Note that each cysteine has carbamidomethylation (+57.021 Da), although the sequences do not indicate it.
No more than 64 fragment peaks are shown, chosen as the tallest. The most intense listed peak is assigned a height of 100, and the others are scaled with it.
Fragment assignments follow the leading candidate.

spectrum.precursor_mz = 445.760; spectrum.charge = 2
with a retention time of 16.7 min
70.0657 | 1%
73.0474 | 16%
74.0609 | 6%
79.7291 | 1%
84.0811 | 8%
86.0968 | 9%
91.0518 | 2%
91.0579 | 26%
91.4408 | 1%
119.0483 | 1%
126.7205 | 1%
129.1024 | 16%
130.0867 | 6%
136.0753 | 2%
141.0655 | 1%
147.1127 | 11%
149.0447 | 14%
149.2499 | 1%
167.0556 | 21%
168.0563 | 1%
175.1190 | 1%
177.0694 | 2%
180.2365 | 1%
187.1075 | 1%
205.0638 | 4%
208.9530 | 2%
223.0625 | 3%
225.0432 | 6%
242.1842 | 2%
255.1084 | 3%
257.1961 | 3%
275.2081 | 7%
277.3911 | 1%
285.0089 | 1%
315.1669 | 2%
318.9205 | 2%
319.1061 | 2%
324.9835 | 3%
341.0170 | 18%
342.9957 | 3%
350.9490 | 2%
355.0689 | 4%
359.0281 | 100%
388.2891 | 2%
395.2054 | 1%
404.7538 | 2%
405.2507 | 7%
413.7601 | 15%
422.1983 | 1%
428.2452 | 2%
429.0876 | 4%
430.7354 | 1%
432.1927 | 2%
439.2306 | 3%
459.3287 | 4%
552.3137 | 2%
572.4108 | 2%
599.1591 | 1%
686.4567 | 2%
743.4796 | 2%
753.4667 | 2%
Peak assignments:
147.11  y1
275.21  y2
388.29  y3
459.33  y4
572.41  y5
686.46  y6
743.48  y7
205.06  b2
319.11  b3
432.19  b4
129.10  y1-H2O
130.09  y1-NH3
257.20  y2-H2O
141.07  b2-CH4SO
255.11  b3-CH4SO
439.23  b5-CH4SO
552.31  b6-CH4SO
177.07  a2
413.76  parent-CH4SO^2
84.08  immonium K-NH3
86.10  immonium L/I
Ranking:
1) M(ox)GNLAIKK	90%
Mods: oxidation on M1
Share of listed intensity explained: 29%
Bonds covered: 7 of 7
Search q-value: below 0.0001
Protein: acetate--CoA ligase (BATR1942_12650, A0ABM5M020)
Observed mass: 889.505 Da

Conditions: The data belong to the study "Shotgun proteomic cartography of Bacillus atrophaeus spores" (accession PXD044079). The sample analysed here came from Bacillus atrophaeus ATCC 9372. Experimental condition: strain: ATCC 9372; material: spores; extract: SDS-PAGE single band, trypsin digest. Protease for the digest: trypsin. Measurements were performed with Q Exactive HF as the instrument.